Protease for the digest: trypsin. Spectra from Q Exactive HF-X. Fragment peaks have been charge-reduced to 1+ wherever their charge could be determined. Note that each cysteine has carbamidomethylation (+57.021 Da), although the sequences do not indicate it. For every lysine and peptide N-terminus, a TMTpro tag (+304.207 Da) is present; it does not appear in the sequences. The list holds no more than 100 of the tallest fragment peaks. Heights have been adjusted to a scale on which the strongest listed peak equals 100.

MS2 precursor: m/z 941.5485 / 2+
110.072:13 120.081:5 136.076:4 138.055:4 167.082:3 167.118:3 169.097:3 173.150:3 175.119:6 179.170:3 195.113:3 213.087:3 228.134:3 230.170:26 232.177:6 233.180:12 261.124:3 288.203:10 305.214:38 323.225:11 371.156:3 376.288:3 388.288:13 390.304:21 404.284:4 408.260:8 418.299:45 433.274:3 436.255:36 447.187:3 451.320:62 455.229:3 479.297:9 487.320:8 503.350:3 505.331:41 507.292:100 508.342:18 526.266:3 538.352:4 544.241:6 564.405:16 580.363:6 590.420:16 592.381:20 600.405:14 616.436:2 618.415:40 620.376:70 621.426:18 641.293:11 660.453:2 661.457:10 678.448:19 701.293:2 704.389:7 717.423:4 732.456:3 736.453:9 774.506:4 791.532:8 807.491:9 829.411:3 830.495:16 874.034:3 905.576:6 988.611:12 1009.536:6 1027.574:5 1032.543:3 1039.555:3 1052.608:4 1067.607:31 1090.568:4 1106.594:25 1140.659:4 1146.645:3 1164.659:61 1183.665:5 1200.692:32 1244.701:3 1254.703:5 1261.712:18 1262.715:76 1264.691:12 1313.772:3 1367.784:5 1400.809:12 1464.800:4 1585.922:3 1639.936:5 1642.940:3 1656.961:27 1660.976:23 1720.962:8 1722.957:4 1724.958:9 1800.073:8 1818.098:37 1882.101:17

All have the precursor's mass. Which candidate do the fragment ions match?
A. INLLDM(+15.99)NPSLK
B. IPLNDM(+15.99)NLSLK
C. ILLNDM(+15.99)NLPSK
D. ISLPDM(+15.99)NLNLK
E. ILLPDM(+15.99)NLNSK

Answer: D, ISLPDM(+15.99)NLNLK. Matched b and y ions by option: 4 for A, 4 for B, 4 for C, 12 for D and 4 for E.

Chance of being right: 0.99
Fragment matches: 451.320 = y1 | 418.299 = b1 | 505.331 = b2 | 618.415 = b3 | 305.214 = tag ion | 1200.692 = y8-CH4SO | 390.304 = a1 | 678.448 = y3 | 1882.101 = parent | 830.495 = b5 | 590.420 = a3 | 564.405 = y2 | 600.405 = b3-H2O | 1400.809 = y10-CH4SO | 1264.691 = y8 | 988.611 = y6-CH4SO | 791.532 = y4 | 487.320 = b2-H2O | 905.576 = y5 | 1367.784 = b10-CH4SO | 1027.574 = b7-CH4SO | 1254.703 = b9-CH4SO | 1140.659 = b8-CH4SO | 774.506 = y4-NH3 | 1052.608 = y6 | 1464.800 = y10 | 1313.772 = y9-CH4SO | 701.293 = int(PDM(+15.99)NLN)